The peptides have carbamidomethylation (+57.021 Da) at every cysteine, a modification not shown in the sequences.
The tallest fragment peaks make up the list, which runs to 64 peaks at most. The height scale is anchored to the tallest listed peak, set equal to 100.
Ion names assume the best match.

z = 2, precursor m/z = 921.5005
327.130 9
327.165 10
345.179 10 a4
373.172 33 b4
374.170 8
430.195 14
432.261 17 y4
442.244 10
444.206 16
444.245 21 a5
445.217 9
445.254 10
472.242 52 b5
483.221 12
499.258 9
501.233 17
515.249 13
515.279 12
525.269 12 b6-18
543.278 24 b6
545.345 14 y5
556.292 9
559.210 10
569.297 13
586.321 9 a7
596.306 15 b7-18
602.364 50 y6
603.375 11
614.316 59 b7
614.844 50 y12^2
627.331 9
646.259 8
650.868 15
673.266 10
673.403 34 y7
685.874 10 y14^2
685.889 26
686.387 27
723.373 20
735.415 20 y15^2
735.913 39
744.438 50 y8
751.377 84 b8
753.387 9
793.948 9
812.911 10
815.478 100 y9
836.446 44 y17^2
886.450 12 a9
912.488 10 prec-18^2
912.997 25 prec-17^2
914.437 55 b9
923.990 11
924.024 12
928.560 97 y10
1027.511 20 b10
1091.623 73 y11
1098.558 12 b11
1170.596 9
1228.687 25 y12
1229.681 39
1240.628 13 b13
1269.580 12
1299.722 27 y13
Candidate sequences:
#1 GISDVAAHYLAAAGISAVR (99%)
Molecular formula: C81H132N24O25
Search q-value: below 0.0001
Observed mass: 1840.986 Da
Order not fixed by the main ion series: G1-I2, S3-D4, S16-R19

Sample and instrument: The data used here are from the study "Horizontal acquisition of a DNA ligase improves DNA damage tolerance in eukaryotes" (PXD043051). The analysed material came from Adineta vaga. Sample details: material: whole animal soluble protein extract. Digestion: trypsin. Measurements were performed with timsTOF Pro as the instrument.